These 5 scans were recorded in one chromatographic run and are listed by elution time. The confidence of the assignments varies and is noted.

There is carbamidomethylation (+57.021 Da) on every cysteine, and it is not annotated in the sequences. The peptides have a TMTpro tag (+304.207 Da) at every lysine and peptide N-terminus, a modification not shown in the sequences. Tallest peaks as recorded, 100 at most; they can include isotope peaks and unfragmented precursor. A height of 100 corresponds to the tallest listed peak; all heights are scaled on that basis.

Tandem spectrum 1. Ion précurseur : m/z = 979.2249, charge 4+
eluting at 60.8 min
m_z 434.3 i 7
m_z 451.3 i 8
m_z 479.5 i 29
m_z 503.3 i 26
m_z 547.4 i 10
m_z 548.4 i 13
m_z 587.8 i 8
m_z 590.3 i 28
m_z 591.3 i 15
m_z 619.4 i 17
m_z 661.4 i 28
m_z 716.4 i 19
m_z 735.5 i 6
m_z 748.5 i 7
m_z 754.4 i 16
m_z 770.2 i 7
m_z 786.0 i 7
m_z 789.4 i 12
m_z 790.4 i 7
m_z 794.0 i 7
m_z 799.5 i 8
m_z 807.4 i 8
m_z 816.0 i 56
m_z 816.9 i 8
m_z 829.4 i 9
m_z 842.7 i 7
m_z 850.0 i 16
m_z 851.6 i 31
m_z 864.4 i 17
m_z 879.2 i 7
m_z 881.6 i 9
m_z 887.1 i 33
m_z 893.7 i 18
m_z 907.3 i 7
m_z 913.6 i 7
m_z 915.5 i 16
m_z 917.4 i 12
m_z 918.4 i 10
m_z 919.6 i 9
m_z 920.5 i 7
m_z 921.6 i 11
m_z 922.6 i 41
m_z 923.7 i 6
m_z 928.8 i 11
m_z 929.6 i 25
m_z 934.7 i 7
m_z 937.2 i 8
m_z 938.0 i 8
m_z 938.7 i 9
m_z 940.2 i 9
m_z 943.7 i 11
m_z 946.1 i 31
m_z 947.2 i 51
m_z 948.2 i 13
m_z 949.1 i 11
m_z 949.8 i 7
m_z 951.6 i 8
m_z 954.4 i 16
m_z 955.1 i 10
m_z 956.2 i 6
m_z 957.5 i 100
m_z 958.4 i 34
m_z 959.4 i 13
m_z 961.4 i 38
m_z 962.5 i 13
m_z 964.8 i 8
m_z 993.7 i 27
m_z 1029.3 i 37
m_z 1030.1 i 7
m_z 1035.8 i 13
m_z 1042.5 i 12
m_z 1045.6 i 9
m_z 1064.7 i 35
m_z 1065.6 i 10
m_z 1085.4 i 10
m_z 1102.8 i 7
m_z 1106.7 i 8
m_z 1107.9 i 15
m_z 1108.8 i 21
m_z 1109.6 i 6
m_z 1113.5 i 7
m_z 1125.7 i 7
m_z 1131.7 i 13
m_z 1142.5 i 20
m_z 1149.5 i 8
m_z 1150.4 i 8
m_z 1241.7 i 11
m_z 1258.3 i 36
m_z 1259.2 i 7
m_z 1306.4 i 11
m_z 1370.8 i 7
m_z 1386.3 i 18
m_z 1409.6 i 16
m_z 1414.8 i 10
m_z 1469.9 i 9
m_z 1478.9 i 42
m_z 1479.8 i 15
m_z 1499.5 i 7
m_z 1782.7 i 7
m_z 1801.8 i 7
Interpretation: ASQYYQEQEQAAAAAAAASTQAQQGQPAQASPSSGR as its M+1 isotope
Assignment confidence: high, 99%
Formula: C156[13C]7H255N49[15N]2O61
Fragment assignments: y10^2+ (479.5), y5 (503.3), b7^2+ (587.8), y6 (590.3), y7 (661.4), y15^2+ (735.5), b4 (754.4), y8 (789.4), y8 M+1 (790.4), y16^2+ (799.5), b11^2+ (816.0), y17^2+ (850.0), b12^2+ (851.6), b13^2+ (887.1), y18^2+ (893.7), b5 (917.4), b14^2+ (922.6), y10 (957.5), y10 M+1 (958.4), y20^2+ (964.8), b17^2+ (1029.3), y22^2+ (1035.8), b6 (1045.6), b18^2+ (1064.7), y11 (1085.4), y24^2+ (1106.7), b19^2+ (1107.9), y12 (1142.5), b20-H2O^2+ (1149.5), y27^2+ (1241.7), b22^2+ (1258.3), y28^2+ (1306.4), b24^2+ (1386.3), b25^2+ (1414.8), b26-H2O^2+ or y15 (1469.9), b26^2+ (1478.9)

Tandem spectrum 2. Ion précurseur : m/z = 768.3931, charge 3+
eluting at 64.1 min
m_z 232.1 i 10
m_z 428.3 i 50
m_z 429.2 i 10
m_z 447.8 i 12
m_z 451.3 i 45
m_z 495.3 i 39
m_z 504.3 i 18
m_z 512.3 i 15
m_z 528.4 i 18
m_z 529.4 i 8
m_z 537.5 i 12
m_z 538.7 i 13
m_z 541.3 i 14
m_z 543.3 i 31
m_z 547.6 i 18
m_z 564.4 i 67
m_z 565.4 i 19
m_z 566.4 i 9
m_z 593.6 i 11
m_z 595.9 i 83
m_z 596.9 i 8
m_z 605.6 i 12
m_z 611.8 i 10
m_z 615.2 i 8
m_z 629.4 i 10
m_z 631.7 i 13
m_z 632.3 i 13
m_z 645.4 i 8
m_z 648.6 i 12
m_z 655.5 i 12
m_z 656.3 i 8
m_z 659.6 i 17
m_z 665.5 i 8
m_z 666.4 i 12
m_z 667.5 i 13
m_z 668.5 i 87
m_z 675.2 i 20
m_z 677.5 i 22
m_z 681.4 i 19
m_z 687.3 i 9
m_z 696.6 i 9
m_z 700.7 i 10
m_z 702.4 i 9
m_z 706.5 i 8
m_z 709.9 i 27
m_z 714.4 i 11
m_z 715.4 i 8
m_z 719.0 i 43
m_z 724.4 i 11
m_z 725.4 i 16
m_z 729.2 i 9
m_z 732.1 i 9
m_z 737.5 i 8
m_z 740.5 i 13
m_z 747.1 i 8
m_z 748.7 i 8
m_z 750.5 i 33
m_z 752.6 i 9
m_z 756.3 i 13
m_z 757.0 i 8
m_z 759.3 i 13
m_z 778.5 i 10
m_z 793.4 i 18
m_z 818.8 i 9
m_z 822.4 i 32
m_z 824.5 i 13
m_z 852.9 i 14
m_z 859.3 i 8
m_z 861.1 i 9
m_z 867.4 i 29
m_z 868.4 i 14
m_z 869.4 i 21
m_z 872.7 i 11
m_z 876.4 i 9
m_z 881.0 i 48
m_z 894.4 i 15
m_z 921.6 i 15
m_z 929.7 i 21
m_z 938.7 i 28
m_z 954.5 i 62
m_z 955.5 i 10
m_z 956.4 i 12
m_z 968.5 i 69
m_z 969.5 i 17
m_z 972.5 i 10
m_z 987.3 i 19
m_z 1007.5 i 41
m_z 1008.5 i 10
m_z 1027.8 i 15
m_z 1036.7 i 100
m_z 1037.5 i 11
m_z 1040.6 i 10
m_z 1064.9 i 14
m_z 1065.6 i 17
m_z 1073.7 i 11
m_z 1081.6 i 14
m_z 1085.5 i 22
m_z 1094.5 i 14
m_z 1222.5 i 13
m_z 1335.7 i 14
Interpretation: ACADATLSQITN(-17.03)NIDPVGR
Assignment confidence: low, 50%
Next best: ACADATLSQITNN(-17.03)IDPVGR (very low, 25%)
Fragment assignments (best match): y2 (232.1), y4 (428.3), y4 M+1 (429.2), y10^2+ (541.3), y5 (543.3), y11^2+ (605.6), b9^2+ (611.8), b10^2+ (668.5), b11^2+ (719.0), b5 (793.4), b13^2+ (824.5), y8 (867.4), y8 M+1 (868.4), b6-H2O (876.4), b14^2+ (881.0), b6 (894.4), b15^2+ (938.7), y9 (968.5), y9 M+1 (969.5), b16^2+ (987.3), b7 (1007.5), b7 M+1 (1008.5), b17^2+ (1036.7), y10 (1081.6), b8 (1094.5), b9 (1222.5), b10 (1335.7)

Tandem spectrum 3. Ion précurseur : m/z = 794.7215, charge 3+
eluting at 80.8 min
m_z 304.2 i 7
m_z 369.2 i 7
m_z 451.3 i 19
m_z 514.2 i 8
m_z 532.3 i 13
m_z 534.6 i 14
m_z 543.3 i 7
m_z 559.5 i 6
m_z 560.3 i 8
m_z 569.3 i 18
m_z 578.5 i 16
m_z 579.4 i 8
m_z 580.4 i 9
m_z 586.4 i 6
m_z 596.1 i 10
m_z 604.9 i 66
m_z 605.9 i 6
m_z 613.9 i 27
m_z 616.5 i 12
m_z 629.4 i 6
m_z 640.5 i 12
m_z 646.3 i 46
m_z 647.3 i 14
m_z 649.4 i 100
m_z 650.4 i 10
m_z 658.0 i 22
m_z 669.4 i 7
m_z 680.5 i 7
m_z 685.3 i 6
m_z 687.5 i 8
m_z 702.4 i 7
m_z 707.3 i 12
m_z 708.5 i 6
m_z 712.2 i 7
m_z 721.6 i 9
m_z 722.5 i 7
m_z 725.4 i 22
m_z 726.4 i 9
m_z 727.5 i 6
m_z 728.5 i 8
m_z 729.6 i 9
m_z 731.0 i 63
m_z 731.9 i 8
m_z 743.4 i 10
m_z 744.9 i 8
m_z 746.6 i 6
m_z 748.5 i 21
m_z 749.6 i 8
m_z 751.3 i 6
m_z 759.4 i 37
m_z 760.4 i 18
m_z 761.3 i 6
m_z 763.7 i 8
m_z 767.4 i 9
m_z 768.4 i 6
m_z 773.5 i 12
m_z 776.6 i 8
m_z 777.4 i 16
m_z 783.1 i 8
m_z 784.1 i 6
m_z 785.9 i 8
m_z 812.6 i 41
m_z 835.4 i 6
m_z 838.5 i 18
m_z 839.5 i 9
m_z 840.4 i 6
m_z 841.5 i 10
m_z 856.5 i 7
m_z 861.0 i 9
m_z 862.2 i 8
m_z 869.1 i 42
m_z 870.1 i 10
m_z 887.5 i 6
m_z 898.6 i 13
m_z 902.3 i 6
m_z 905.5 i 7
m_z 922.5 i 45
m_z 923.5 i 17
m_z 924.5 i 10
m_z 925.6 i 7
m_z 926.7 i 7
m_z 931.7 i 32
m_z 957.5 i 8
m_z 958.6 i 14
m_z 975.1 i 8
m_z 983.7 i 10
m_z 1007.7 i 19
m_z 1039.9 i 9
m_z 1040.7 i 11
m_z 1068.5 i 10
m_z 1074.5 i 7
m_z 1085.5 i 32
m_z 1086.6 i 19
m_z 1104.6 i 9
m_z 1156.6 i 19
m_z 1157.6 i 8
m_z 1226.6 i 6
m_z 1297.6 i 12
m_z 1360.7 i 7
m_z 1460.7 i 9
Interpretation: EYQLN(+0.98)DSAAYYLNDLER
Assignment confidence: fairly high, 90%
Formula: C99[13C]7H157N23[15N]2O37
Fragment assignments: y2 (304.2), y4-H2O (514.2), y4 (532.3), y8^2+ (543.3), a2 (569.3), b8-H2O^2+ (604.9), b8^2+ (613.9), b9-H2O^2+ (640.5), y5 (646.3), y5 M+1 (647.3), b9^2+ (649.4), y11^2+ (658.0), b3 (725.4), b3 M+1 (726.4), b10^2+ (731.0), y6 (759.4), y6 M+1 (760.4), b11^2+ (812.6), b4 (838.5), b4 M+1 (839.5), b12^2+ (869.1), y7-NH3 (905.5), y7 (922.5), y7 M+1 (923.5), y16^2+ (975.1), b14^2+ (983.7), b15^2+ (1039.9), b6 (1068.5), y8 (1085.5), y8 M+1 (1086.6), b16^2+ (1104.6), y9 (1156.6), y9 M+1 (1157.6), b8 (1226.6), b9 (1297.6), b10 (1460.7)

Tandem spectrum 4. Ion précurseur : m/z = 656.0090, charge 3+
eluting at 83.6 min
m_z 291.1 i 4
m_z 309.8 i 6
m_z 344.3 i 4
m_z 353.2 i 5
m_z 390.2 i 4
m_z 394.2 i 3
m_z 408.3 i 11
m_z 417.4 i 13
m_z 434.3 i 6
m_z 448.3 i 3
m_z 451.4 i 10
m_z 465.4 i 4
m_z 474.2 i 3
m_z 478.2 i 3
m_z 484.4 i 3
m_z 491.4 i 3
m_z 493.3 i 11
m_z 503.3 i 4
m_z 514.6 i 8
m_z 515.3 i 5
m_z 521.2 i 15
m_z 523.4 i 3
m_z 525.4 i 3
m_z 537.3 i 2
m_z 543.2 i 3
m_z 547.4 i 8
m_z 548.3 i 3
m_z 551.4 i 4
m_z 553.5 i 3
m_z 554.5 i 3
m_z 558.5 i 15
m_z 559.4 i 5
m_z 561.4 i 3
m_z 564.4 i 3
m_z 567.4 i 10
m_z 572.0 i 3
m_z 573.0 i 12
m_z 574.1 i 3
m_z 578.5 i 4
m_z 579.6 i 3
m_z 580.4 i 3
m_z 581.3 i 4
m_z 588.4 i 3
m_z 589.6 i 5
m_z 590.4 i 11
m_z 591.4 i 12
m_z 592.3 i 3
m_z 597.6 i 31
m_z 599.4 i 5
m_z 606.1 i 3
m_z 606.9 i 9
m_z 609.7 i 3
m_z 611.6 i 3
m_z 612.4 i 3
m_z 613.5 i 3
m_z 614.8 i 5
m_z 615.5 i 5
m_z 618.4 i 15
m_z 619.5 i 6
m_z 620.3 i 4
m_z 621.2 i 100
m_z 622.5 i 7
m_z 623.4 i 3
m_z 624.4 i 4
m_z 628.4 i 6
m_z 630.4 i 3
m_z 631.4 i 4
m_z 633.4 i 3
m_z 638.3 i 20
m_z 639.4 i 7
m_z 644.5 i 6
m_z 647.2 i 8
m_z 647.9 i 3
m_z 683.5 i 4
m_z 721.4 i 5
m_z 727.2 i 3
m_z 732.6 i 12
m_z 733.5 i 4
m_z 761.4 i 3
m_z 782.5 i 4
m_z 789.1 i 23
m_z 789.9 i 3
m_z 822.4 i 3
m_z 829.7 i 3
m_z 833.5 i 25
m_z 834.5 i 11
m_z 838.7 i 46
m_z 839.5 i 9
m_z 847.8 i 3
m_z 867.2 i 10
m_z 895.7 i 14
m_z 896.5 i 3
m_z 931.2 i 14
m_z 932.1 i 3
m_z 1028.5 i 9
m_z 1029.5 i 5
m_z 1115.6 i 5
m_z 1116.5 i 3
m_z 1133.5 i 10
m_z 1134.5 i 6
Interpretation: ELASQPDVDGFLVGGAS
Assignment confidence: fairly high, 90%
Formula: C80[13C]7H137N19[15N]2O30
Fragment assignments: y4 (291.1), y5 (390.2), b5^2+ (417.4), b1 (434.3), y6 (503.3), b2 (547.4), b2 M+1 (548.3), b8^2+ (573.0), a3 (590.4), b3 (618.4), b3 M+1 (619.5), b9-H2O^2+ (621.2), b11^2+ (732.6), b12^2+ (789.1), y9 (822.4), b5 (833.5), b5 M+1 (834.5), b13^2+ (838.7), b14^2+ (867.2), b15^2+ (895.7), b16^2+ (931.2), b7-NH3 (1028.5), b7-NH3 M+1 (1029.5), y12 (1133.5), y12 M+1 (1134.5)

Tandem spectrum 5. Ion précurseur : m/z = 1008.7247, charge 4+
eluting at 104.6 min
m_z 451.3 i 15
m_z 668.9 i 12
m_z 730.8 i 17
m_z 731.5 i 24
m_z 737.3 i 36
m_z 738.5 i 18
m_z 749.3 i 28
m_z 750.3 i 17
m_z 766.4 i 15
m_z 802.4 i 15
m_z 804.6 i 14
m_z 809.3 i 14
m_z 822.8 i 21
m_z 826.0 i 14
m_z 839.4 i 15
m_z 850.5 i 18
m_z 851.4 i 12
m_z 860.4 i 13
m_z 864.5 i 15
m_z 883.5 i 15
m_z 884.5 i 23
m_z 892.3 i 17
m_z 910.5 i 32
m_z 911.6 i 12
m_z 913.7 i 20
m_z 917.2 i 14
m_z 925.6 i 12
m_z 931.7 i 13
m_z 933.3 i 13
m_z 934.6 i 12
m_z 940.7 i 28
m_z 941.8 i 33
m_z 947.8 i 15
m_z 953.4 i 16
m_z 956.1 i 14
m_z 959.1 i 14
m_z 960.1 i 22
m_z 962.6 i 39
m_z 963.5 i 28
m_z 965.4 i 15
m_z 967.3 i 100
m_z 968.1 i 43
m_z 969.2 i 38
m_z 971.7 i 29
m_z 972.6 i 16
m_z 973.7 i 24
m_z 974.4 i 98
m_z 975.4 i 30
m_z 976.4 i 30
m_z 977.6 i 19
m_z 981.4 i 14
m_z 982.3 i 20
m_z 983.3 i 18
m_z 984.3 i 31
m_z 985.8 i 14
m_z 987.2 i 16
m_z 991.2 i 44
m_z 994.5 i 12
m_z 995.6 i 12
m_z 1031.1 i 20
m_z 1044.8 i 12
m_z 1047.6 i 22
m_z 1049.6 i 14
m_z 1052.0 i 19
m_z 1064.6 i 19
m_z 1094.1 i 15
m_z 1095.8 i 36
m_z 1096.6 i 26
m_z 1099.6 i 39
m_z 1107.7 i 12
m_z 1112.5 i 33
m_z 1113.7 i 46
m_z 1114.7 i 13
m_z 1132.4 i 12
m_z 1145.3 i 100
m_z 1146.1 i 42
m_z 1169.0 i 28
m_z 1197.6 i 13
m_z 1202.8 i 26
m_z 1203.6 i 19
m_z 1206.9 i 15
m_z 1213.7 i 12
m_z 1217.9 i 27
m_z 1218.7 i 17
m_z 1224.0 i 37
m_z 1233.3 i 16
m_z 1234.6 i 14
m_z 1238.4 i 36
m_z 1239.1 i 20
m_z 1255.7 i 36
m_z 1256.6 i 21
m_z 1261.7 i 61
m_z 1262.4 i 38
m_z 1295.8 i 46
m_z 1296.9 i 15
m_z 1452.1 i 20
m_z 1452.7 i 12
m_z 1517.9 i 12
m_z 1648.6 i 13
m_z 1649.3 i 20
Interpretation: SLGQNPTEAELQDM(+15.99)INEVDADGNGTIDFPEFLTM
Assignment confidence: low, 50%
Next best: SLGQNP(+15.99)TEAELQDMINEVDADGNGTIDFPEFLTM (very low, 10%)
Fragment assignments (best match): y6 (737.3), y6 M+1 (738.5), b5 (804.6), b6-H2O (883.5), y7 (884.5), y8-H2O (981.4), b17^2+ (1095.8), y9 (1112.5), b18^2+ (1145.3), b9 (1202.8), b9 M+1 (1203.6), y10 (1213.7), b20^2+ (1238.4), b28^2+ (1648.6)

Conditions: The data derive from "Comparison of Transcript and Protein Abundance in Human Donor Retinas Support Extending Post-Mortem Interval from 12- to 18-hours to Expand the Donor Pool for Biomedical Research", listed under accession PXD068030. Derived from Homo sapiens. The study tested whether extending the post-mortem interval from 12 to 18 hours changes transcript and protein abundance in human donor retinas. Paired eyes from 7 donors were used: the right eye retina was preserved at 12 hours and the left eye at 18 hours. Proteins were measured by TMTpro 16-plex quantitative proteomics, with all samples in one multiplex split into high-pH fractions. Proteolysis was carried out with trypsin. These are CID spectra acquired on Orbitrap Eclipse. The fragment scans are low resolution (about ±0.5 m/z).